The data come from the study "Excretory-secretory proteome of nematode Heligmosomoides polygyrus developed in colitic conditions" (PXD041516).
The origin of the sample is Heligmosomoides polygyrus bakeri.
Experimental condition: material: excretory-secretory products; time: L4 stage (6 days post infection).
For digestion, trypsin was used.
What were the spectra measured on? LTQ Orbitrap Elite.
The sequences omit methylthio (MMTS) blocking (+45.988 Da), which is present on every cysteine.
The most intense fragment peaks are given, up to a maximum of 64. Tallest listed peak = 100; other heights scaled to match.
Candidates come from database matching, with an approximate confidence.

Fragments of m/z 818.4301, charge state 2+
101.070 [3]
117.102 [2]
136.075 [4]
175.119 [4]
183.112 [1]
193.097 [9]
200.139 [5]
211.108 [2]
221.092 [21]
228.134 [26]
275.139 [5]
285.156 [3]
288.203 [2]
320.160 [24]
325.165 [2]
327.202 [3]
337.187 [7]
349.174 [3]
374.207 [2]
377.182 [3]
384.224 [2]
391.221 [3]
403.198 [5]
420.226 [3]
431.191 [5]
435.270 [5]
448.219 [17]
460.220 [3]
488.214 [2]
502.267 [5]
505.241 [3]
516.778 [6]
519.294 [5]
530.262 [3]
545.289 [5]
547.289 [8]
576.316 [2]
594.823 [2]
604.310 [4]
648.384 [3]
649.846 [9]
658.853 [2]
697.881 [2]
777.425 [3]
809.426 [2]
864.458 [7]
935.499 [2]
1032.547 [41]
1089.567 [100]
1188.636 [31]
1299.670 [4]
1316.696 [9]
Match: GYVQVGPASENVFLR, more likely than not
Precursor neutral mass: 1634.846 Da
Peak assignments:
101.070: imm(Q)
136.075: imm(Y)
175.119: y1
193.097: a2
200.139: VQ-28 internal
221.092: b2
228.134: VQ internal
285.156: QVG internal
288.203: y2
320.160: b3
327.202: VQV internal
384.224: VQVG internal
420.226: a4
431.191: b4-17
435.270: y3
448.219: b4
516.778: y9(2+)
519.294: a5
530.262: b5-17
545.289: y10(2+)
547.289: b5
576.316: a6
594.823: y11(2+)
604.310: b6
648.384: y5
649.846: y12-18(2+)
658.853: y12(2+)
777.425: y6
809.426: parent-18(2+)
864.458: y7
935.499: y8
1032.547: y9
1089.567: y10
1188.636: y11
1299.670: y12-17
1316.696: y12